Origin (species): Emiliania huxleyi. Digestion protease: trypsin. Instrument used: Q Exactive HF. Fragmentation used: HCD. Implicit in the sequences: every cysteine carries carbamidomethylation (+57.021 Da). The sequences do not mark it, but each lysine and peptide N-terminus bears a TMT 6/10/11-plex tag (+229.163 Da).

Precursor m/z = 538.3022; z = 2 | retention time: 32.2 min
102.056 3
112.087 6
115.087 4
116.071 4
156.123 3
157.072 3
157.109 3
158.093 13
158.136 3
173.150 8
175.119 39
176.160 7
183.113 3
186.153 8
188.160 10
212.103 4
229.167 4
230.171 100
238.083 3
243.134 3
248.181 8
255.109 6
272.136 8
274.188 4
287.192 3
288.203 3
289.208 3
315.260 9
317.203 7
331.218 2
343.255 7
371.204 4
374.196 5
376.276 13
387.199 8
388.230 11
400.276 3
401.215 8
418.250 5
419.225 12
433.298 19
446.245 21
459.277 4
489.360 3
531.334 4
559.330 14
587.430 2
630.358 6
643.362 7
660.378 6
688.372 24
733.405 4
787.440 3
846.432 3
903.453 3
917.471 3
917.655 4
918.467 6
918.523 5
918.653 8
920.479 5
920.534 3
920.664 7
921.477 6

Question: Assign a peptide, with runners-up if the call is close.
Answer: SELEVNR, 98%

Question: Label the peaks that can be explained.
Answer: 102.056 imm E; 112.087 imm R-NH3; 157.109 y1-H2O; 158.093 y1-NH3; 175.119 y1; 230.171 cleaved tag; 272.136 y2-NH3; 289.208 a1; 317.203 b1; 371.204 y3-NH3; 388.230 y3; 418.250 a2; 446.245 b2; 531.334 a3; 559.330 b3; 630.358 y5; 660.378 a4; 688.372 b4; 787.440 b5